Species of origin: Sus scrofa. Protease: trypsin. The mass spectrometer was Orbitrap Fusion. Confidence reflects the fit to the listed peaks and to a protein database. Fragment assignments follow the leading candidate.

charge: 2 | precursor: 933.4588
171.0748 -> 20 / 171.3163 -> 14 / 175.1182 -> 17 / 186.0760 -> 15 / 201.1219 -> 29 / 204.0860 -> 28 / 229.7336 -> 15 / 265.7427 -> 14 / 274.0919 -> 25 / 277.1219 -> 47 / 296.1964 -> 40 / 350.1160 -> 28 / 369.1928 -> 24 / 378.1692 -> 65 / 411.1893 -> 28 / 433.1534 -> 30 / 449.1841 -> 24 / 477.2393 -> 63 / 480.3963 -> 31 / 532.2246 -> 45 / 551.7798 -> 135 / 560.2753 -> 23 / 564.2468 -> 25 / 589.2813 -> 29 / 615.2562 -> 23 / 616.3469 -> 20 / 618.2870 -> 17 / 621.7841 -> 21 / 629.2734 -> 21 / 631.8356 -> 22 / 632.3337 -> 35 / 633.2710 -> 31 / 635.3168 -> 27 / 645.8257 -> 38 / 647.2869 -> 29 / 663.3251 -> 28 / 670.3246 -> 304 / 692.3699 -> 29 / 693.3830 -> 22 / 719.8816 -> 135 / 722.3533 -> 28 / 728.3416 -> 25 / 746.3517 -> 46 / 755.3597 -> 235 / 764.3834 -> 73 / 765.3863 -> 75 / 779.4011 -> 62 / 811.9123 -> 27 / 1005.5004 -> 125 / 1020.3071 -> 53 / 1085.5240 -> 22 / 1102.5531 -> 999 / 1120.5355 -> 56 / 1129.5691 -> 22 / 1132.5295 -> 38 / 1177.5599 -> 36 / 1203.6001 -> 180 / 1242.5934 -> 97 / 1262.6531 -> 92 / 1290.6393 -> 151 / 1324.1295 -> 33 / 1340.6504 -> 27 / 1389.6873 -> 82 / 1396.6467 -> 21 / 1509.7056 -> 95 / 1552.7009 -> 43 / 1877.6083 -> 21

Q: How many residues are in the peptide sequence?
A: A total of 16 residues.

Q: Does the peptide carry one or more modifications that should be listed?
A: Yes, specifically dioxidation on M4.

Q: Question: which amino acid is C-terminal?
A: That is arginine (R).

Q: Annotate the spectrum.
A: {"175.1182": "y1 +R", "692.3699": "y6", "779.4011": "y7 +S", "1005.5004": "y9 +PE", "1102.5531": "y10 +P", "551.7798": "y10++", "1203.6001": "y11 +T", "1389.6873": "y12 +W", "1552.7009": "y13 +M[+31.9898]", "201.1219": "b2 +VT", "477.2393": "b4 +IM[+31.9898]", "663.3251": "b5 +W", "1085.5240": "y10-NH3", "296.1964": "b3-H2O", "746.3517": "b6-H2O", "277.1219": "int IM[+31.9898]", "350.1160": "int M[+31.9898]W", "378.1692": "int TIM[+31.9898]", "411.1893": "int PPES", "564.2468": "int TIM[+31.9898]W"}

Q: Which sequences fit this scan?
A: {"VTIM[+31.9898]WTPPESPVTGYR": "high, 90%"}

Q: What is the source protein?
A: Fibronectin (FN1, A0A8D1VDG8), residues 924 to 939; the same sequence is also encoded elsewhere (other genes: 9).

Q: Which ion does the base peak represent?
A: Assignment for m/z 1102.5531: y10, i.e. the last 10 residues (PPESPVTGYR), charge 1+.

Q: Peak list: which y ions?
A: y1, y6, y7, y9, y10, y11, y12 and y13.

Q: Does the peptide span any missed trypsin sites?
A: Zero missed sites.